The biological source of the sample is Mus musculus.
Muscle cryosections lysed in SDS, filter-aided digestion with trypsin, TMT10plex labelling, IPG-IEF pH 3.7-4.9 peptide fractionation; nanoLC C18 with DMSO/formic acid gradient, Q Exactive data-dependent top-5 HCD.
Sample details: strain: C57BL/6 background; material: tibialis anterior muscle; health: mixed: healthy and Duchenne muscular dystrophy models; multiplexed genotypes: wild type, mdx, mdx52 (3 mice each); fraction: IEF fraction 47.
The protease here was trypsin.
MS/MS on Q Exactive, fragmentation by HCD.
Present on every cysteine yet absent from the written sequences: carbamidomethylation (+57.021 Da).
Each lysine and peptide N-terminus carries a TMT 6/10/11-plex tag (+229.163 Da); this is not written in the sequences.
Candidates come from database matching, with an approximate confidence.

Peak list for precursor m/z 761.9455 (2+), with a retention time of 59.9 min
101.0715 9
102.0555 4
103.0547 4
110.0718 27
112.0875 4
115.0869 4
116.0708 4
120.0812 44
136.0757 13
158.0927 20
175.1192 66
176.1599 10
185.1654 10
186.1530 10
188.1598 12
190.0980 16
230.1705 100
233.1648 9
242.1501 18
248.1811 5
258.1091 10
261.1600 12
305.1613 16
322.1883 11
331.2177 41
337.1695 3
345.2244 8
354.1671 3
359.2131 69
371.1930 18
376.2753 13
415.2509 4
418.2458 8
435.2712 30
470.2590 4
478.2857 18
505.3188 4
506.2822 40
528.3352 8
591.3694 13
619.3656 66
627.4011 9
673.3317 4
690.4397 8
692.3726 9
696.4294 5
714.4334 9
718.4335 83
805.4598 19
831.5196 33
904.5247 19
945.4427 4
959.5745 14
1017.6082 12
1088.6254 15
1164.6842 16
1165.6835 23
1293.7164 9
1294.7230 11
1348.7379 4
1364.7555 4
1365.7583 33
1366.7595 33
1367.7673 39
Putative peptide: EFLVLQEIFR, probability 99%
PTMs: only the fixed ones
Precursor error: +0.4 ppm
Explained intensity: 73%
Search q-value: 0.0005
Protein: Calcium uptake protein 3, mitochondrial (Micu3, Q9CTY5)
Protein positions: 249-258
Taxon: Mus musculus
Order not shown by the fragments: none
Peak labels:
101.0715 9 Q immonium
102.0555 4 E immonium
103.0547 4 ?
110.0718 27 ?
112.0875 4 R-NH3 immonium
115.0869 4 ?
116.0708 4 ?
120.0812 44 F immonium
136.0757 13 ?
158.0927 20 y1-NH3
175.1192 66 y1
176.1599 10 ?
185.1654 10 ?
186.1530 10 ?
188.1598 12 ?
190.0980 16 ?
230.1705 100 cleaved tag
233.1648 9 int(FL-CO)
242.1501 18 int(LQ)
248.1811 5 ?
258.1091 10 int(QE)
261.1600 12 int(FL)
305.1613 16 y2-NH3
322.1883 11 y2
331.2177 41 a1
337.1695 3 ?
345.2244 8 ?
354.1671 3 ?
359.2131 69 b1
371.1930 18 int(LQE)
376.2753 13 ?
415.2509 4 ?
418.2458 8 y3-NH3
435.2712 30 y3
470.2590 4 int(VLQE)
478.2857 18 a2
505.3188 4 ?
506.2822 40 b2
528.3352 8 ?
591.3694 13 a3
619.3656 66 b3
627.4011 9 ?
673.3317 4 ?
690.4397 8 a4
692.3726 9 y5
696.4294 5 ?
714.4334 9 ?
718.4335 83 b4
805.4598 19 y6
831.5196 33 b5
904.5247 19 y7
945.4427 4 ?
959.5745 14 b6
1017.6082 12 y8
1088.6254 15 b7
1164.6842 16 y9
1165.6835 23 y9 iso1
1293.7164 9 ?
1294.7230 11 ?
1348.7379 4 ?
1364.7555 4 ?
1365.7583 33 ?
1366.7595 33 ?
1367.7673 39 ?